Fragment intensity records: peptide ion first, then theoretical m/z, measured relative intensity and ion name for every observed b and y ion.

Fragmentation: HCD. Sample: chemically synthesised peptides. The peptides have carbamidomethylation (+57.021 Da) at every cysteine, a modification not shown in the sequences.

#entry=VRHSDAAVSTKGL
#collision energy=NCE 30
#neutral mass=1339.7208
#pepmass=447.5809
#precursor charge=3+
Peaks
132.102	6 (y1)
189.123	6 (y2)
197.121	3 (b3(2+))
240.638	3 (b4(2+))
253.153	3 (y5(2+))
256.177	6 (b2)
298.151	100 (b5(2+))
302.687	5 (y6(2+))
317.218	29 (y3)
333.670	95 (b6(2+))
369.188	60 (b7(2+))
393.236	8 (b3)
418.266	14 (y4)
418.722	5 (b8(2+))
462.238	3 (b9(2+))
480.268	2 (b4)
505.298	73 (y5)
595.295	29 (b5)
604.366	27 (y6)
666.332	33 (b6)
675.404	11 (y7)
737.369	70 (b7)
746.441	3 (y8)
836.437	5 (b8)

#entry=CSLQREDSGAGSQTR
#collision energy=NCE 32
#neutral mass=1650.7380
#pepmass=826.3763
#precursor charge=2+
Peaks
175.119	19 (y1)
248.070	7 (b2)
276.167	3 (y2)
361.154	5 (b3)
548.279	7 (y5)
645.314	6 (b5)
676.337	6 (y7)
746.361	4 (y14(2+))
763.369	100 (y8)
774.356	5 (b6)
878.396	17 (y9)
889.383	87 (b7)
1007.439	22 (y10)
1104.474	13 (b10)
1161.495	12 (b11)
1248.527	5 (b12)
1477.634	5 (b14)

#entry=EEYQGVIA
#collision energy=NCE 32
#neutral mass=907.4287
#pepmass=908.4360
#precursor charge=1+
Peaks
203.139	12 (y2)
259.092	100 (b2)
422.156	36 (b3)
487.287	6 (y5)
607.236	57 (b5)
706.304	37 (b6)

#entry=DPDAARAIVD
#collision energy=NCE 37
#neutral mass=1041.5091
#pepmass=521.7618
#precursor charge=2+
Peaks
134.045	28 (y1)
213.087	56 (b2)
233.113	42 (y2)
313.648	27 (b6(2+))
328.114	54 (b3)
349.167	41 (b7(2+))
399.151	10 (b4)
405.709	5 (b8(2+))
455.243	2 (b9(2+))
464.248	8 (y9(2+))
470.188	3 (b5)
573.336	14 (y5)
626.289	14 (b6)
644.373	52 (y6)
697.326	60 (b7)
715.410	73 (y7)
810.410	49 (b8)
830.437	100 (y8)
909.479	4 (b9)
927.489	3 (y9)

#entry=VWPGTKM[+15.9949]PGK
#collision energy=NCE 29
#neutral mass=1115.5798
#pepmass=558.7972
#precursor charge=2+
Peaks
147.113	6 (y1)
286.155	26 (b2)
301.187	3 (y3)
416.223	100 (y8(2+))
448.222	2 (y4)
509.263	9 (y9(2+))
677.365	1 (y6)
734.387	6 (y7)
831.439	75 (y8)
970.482	2 (b9)

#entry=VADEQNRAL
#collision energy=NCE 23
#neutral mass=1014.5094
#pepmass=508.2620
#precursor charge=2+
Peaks
132.102	6 (y1)
171.113	59 (b2)
203.139	8 (y2)
286.140	18 (b3)
359.240	7 (y3)
365.696	1 (y6(2+))
407.196	12 (b7(2+))
415.182	11 (b4)
423.209	17 (y7(2+))
442.715	31 (b8(2+))
458.728	15 (y8(2+))
473.283	24 (y4)
543.241	6 (b5)
601.342	29 (y5)
657.284	2 (b6)
730.384	21 (y6)
813.385	7 (b7)
845.411	100 (y7)
884.422	5 (b8)
916.448	35 (y8)

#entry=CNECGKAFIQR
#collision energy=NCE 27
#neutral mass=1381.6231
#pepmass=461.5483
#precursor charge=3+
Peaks
175.119	20 (y1)
208.634	6 (y3(2+))
275.081	26 (b2)
282.169	14 (y4(2+))
303.178	53 (y2)
317.687	5 (y5(2+))
375.139	4 (b6(2+))
381.735	9 (y6(2+))
404.123	21 (b3)
410.245	41 (y7(2+))
410.657	9 (b7(2+))
416.262	88 (y3)
484.192	3 (b8(2+))
490.261	93 (y8(2+))
554.782	100 (y9(2+))
563.330	84 (y4)
611.803	99 (y10(2+))
621.176	6 (b5)
634.367	93 (y5)
749.271	2 (b6)
762.462	2 (y6)
819.484	10 (y7)
967.376	1 (b8)
979.514	3 (y8)

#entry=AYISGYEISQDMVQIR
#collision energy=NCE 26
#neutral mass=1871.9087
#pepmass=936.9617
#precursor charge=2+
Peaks
175.119	14 (y1)
235.108	34 (b2)
288.203	10 (y2)
348.192	14 (b3)
416.262	28 (y3)
435.224	10 (b4)
492.245	6 (b5)
515.330	12 (y4)
646.370	14 (y5)
655.309	10 (b6)
761.397	19 (y6)
763.369	7 (y13(2+))
784.351	22 (b7)
819.911	13 (y14(2+))
889.456	23 (y7)
897.435	13 (b8)
976.488	100 (y8)
984.467	1 (b9)
1089.572	46 (y9)
1112.526	1 (b10)
1218.615	47 (y10)
1227.553	1 (b11)
1381.678	13 (y11)
1438.699	20 (y12)
1457.662	2 (b13)
1525.732	23 (y13)
1638.816	3 (y14)

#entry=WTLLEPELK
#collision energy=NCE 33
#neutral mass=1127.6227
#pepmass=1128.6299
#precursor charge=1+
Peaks
147.113	3 (y1)
260.197	27 (y2)
288.134	10 (b2)
389.239	5 (y3)
401.218	10 (b3)
486.292	100 (y4)
514.302	5 (b4)
615.335	9 (y5)
643.345	5 (b5)
728.419	7 (y6)
841.503	6 (y7)
869.440	2 (b7)
942.551	3 (y8)

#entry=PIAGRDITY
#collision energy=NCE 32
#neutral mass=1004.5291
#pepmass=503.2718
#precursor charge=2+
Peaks
182.081	13 (y1)
211.144	11 (b2)
282.181	2 (b3)
283.129	5 (y2)
305.669	5 (b6(2+))
362.211	2 (b7(2+))
412.735	3 (b8(2+))
610.331	7 (b6)
667.341	1 (y5)
723.415	5 (b7)
724.362	10 (y6)
795.400	100 (y7)
824.462	4 (b8)
908.484	37 (y8)

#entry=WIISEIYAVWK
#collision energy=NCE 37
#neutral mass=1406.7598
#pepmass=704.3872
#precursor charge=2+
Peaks
147.113	18 (y1)
300.171	84 (b2)
333.192	100 (y2)
413.255	5 (b3)
432.261	43 (y3)
503.298	39 (y4)
629.329	2 (b5)
666.361	37 (y5)
779.445	17 (y6)
908.488	10 (y7)
995.520	41 (y8)
1108.604	43 (y9)
1221.688	6 (y10)

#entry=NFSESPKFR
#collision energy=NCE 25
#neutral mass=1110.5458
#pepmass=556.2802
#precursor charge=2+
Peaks
175.119	6 (y1)
262.119	39 (b2)
317.687	2 (y5(2+))
322.187	3 (y2)
349.151	7 (b3)
425.725	29 (y7(2+))
478.193	2 (b4)
499.259	32 (y8(2+))
547.335	14 (y4)
565.225	2 (b5)
634.367	29 (y5)
763.410	29 (y6)
850.442	100 (y7)
937.441	2 (b8)
997.510	2 (y8)

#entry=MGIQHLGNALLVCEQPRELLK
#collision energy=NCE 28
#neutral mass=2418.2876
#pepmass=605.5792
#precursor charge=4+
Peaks
147.113	13 (y1)
187.144	2 (y3(2+))
189.069	7 (b2)
260.197	5 (y2)
284.139	1 (b5(2+))
302.153	2 (b3)
373.281	3 (y3)
424.564	5 (y10(3+))
426.213	10 (b8(2+))
442.272	3 (y7(2+))
461.732	23 (b9(2+))
499.953	1 (y12(3+))
506.793	4 (y8(2+))
518.274	7 (b10(2+))
567.271	5 (b5)
574.816	3 (b11(2+))
586.808	47 (y9(2+))
636.342	77 (y10(2+))
664.035	9 (y17(3+))
692.884	100 (y11(2+))
706.721	4 (y18(3+))
737.376	3 (b7)
749.427	31 (y12(2+))
755.477	9 (y6)
758.401	9 (b20(3+))
763.423	79 (y20(3+))
784.945	10 (y13(2+))
841.967	6 (y14(2+))
851.419	7 (b8)
870.477	20 (y15(2+))
883.536	3 (y7)
922.456	28 (b9)
927.019	7 (y16(2+))
995.549	8 (y17(2+))
1012.579	5 (y8)
1035.540	13 (b10)
1148.625	3 (b11)
1172.609	7 (y9)
1271.678	3 (y10)